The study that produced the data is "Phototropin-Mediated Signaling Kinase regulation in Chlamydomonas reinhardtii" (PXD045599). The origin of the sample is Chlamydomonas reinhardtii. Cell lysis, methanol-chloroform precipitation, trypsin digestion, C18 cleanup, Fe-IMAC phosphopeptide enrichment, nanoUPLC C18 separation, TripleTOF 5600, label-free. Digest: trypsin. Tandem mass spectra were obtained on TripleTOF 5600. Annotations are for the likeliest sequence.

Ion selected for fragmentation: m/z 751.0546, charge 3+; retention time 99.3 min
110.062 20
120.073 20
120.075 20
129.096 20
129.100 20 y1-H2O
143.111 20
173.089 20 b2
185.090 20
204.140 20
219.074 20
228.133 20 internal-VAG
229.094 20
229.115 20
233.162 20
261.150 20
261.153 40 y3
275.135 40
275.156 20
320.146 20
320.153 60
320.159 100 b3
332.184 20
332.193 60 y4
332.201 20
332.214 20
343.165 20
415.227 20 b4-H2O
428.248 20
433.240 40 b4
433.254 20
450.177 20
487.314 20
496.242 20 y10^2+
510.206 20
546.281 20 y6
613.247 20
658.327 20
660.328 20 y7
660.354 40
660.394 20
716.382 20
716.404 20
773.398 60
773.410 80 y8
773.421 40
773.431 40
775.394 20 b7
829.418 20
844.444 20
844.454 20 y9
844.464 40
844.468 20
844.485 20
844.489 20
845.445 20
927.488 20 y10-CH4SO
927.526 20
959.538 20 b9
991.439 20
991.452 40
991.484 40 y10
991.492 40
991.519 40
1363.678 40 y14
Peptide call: TAFIVQDLADSVM(+15.99)ALNDVAGGK
Match probability: 0.99
Elemental formula: C97H159N25O34S
Theoretical neutral mass: 2250.1202 Da
Error: +9.7 ppm
Bond coverage: 13 of 21
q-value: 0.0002
Source protein: Peroxisomal biogenesis factor 11 (CHLRE_12g540500v5, A0A2K3D6X8)
Species: Chlamydomonas reinhardtii
Measured neutral mass: 2250.142 Da
Stretches of unproven order: T1-A2, V5-D7, D10-V12, D17-V18, G20-K22